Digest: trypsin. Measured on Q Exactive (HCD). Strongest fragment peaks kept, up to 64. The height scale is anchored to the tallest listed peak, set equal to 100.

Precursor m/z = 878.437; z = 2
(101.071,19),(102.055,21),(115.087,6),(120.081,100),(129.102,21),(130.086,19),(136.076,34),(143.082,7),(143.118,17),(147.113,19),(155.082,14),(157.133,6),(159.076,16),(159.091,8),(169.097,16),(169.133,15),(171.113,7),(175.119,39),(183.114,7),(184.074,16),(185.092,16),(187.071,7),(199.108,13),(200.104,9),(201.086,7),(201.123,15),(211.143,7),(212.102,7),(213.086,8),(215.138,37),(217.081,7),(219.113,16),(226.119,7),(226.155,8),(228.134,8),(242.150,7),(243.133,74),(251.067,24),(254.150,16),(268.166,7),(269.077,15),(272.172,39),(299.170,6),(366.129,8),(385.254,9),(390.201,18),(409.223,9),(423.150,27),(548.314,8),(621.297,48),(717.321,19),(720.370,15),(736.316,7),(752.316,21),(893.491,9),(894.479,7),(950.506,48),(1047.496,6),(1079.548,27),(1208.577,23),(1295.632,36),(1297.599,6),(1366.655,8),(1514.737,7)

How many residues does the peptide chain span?
15 residues in total.

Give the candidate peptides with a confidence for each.
LEFASEEGPTFYLPR
ID confidence: confident

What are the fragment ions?
102.055 -> Imm-E, 120.081 -> Imm-F, 136.076 -> Imm-Y, 155.082 -> int(GP), 159.076 -> int(AS), 171.113 -> int(PT-CO), 175.119 -> y_1, 187.071 -> int(EG), 199.108 -> int(PT), 211.143 -> int(LP), 215.138 -> a_2, 217.081 -> int(SE), 219.113 -> int(FA), 243.133 -> b_2, 272.172 -> y_2, 385.254 -> y_3, 390.201 -> b_3, 548.314 -> y_4, 893.491 -> y_7, 950.506 -> y_8, 1079.548 -> y_9, 1208.577 -> y_10, 1295.632 -> y_11, 1366.655 -> y_12

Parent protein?
Uncharacterized protein (D9Q98_008584, A0A9D4TIC8), residues 289 to 303.

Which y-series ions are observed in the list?
y1, y2, y3, y4, y7, y8, y9, y10, y11 and y12.

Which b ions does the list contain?
b2 and b3.

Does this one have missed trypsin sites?
Zero missed sites.